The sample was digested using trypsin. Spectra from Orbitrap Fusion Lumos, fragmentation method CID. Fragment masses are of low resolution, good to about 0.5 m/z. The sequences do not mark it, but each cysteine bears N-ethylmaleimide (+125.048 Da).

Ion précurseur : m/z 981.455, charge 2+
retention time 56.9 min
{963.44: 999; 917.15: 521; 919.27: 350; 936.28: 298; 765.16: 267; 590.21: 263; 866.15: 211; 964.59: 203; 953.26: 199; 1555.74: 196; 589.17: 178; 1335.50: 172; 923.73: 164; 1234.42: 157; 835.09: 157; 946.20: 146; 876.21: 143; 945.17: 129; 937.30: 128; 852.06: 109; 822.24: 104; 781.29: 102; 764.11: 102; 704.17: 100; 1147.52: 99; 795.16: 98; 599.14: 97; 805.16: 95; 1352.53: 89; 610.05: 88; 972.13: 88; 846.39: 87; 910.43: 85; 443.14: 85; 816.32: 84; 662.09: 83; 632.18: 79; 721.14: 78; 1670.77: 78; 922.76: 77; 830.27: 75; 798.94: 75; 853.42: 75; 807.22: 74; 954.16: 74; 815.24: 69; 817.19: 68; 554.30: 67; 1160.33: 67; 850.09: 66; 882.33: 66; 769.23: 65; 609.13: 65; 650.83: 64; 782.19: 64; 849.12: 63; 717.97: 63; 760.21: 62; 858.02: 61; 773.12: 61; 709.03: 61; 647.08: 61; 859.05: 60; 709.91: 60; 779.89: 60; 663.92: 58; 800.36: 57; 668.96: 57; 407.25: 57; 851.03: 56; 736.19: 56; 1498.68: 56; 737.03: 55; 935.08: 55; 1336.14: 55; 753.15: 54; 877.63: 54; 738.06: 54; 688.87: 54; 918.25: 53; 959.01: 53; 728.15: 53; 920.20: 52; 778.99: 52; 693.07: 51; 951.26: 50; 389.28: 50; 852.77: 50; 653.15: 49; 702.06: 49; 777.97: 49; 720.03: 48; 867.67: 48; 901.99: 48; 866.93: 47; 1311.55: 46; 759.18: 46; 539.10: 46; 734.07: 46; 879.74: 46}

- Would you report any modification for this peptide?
  No.

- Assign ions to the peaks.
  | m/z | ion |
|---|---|
| 407.25 | b3 |
| 599.14 | a5 |
| 609.13 | b5-18 |
| 610.05 | y5 or b5-17 |
| 728.15 | b6 |
| 805.16 | y7-17 |
| 815.24 | b7 |
| 822.24 | y7 |
| 917.15 | y15^2 |
| 919.27 | y8 |
| 920.20 | y8 13C |
| 972.13 | parent-18^2 |
| 1147.52 | y9 |
| 1234.42 | y10 |
| 1335.50 | y11 |
| 1352.53 | b11 |
| 1498.68 | y12 |
| 1555.74 | y13 |

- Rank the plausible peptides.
  - KYDGYTSCPLVTGYNR [0.99]

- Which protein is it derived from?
  Sulfide:quinone oxidoreductase, mitochondrial (Sqor, Q9R112), residues 372 to 387.

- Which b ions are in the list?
  b3, b6, b7 and b11.

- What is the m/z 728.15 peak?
  The ion b6 gives the peak at m/z 728.15; it corresponds to the first 6 residues (KYDGYT), charge 1+.

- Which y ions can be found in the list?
  y7, y8, y9, y10, y11, y12, y13 and y15.